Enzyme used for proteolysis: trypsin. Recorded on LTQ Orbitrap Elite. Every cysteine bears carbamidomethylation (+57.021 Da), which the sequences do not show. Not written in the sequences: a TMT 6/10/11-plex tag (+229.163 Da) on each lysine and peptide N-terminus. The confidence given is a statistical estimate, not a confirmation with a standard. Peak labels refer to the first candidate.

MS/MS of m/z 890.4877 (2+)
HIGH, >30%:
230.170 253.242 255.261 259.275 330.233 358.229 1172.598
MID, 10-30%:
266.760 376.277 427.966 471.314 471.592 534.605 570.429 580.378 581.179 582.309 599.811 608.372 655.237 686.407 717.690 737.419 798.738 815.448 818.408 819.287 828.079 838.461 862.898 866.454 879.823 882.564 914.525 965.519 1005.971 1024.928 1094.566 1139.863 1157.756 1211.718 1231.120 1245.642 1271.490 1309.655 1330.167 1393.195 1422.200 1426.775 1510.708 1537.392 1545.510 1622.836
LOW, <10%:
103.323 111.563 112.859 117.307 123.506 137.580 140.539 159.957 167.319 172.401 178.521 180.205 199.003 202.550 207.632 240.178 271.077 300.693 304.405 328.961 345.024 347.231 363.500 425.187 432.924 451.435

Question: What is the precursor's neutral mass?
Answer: 1778.961 Da. Working: subtract the proton mass 1.00728 from the m/z, then multiply by 2.

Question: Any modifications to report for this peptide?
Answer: Modifications to report: none.

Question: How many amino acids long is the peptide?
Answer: 10 residues in total.

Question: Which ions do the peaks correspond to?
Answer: 230.170: cleaved tag; 330.233: a1; 358.229: b1; 376.277: y1; 471.314: b2; 580.378: a3; 608.372: b3; 686.407: y3; 737.419: b4; 815.448: y4; 838.461: a5; 866.454: b5; 914.525: y5; 965.519: b6; 1094.566: b7; 1172.598: y7; 1309.655: y8

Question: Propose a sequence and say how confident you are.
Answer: QLHEEVEYFK (99%)

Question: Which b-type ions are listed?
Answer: b1, b2, b3, b4, b5, b6 and b7.